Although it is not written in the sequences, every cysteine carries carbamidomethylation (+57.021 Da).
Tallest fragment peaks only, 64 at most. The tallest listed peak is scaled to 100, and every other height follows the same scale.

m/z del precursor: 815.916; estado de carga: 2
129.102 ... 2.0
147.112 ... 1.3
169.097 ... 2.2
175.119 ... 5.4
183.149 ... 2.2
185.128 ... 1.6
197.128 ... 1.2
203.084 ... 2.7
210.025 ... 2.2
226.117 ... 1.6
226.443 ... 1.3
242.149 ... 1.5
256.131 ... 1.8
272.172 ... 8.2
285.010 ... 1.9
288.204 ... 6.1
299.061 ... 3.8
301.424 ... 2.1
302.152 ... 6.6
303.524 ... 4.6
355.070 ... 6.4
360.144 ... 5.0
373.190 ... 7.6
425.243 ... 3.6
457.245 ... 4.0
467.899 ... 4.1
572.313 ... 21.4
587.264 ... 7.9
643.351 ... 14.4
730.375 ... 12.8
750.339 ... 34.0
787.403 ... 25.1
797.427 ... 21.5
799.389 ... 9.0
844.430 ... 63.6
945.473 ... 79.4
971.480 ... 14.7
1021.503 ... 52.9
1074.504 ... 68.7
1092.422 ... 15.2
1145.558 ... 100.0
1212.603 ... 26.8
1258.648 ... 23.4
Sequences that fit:
1. AMVALAETGGSAPSAAAR (99%)
Elemental formula: C67H115N21O24S; Theoretical neutral mass: 1629.8145 Da; Bond coverage: 12 of 17; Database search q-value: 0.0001; Residues the ladder does not order: A1-M2, P13-A17
Assigned peaks: 1145.558 -> y13+, 945.473 -> y11+, 1074.504 -> y12+, 844.430 -> b9+, 787.403 -> b8+, 1258.648 -> y14+, 572.313 -> y6+, 643.351 -> y7+, 730.375 -> y8+, 373.190 -> b4+, 302.152 -> b3+, 175.119 -> y1+, 457.245 -> y5-H2O+, 203.084 -> b2+, 169.097 -> int(AP), 256.131 -> int(SAP), 185.128 -> int(AL)

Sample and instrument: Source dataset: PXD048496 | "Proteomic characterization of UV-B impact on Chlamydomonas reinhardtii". The sample was taken from Chlamydomonas reinhardtii. Sample conditions: material: cells, membrane-enriched pellet; treatment: control (UV-B blocked); time: 16 h; medium: High Salt Medium. The digesting enzyme was trypsin. The measurements were made on Q Exactive HF.